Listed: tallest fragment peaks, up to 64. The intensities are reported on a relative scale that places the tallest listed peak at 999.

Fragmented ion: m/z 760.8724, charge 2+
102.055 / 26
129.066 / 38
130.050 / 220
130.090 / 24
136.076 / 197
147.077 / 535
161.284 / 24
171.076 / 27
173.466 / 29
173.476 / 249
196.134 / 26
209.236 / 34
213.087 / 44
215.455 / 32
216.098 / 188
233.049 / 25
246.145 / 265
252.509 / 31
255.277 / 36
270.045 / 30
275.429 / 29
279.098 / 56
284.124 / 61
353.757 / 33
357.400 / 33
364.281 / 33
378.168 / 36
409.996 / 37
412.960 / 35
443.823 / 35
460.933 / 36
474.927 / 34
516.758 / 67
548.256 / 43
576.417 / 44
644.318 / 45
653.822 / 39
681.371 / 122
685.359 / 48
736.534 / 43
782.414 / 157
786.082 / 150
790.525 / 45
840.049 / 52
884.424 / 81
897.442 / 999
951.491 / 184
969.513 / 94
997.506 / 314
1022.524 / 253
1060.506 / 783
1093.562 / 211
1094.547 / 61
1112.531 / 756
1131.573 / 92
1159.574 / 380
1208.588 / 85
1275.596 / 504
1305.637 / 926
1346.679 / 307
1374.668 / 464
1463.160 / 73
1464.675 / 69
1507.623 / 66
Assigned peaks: 147.077 y1 +Q; 246.145 y2 +V; 951.491 y8; 1022.524 y9 +A; 1093.562 y10 +A; 1208.588 y11 +D; 1305.637 y12 +P; 216.098 b2 +TN; 884.424 b9; 997.506 b10 +I; 1112.531 b11 +D; 1275.596 b12 +Y; 1374.668 b13 +V; 129.066 y1-H2O; 130.050 y1-NH3; 644.318 y12-H2O^2; 548.256 b11-NH3^2; 969.513 a10; 1346.679 a13; 213.087 int PD; 279.098 int DY; 284.124 int PDA; 378.168 int DYV; 136.076 imm. Y
ID: TNPDAASRAIDYVQ
ID confidence: almost certain, 99%
Mass error: +2.3 ppm
From protein: Tetraspanin-3 (TSPAN3, O60637)
Location: 129-142
Protein's organism: Homo sapiens
Stretches of unproven order: T1-N2, S7-A9

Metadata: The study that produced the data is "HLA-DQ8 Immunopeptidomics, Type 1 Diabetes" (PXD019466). Organism of origin: Homo sapiens. Recorded for this sample: material: B lymphoblastoid cells (EBV-transformed), HLA-DQ8 immunopurified peptides; extract: anti-HLA-DQ immunoaffinity, acid elution. The analysis was done without digesting the sample with a protease. MS/MS acquired on Orbitrap Fusion.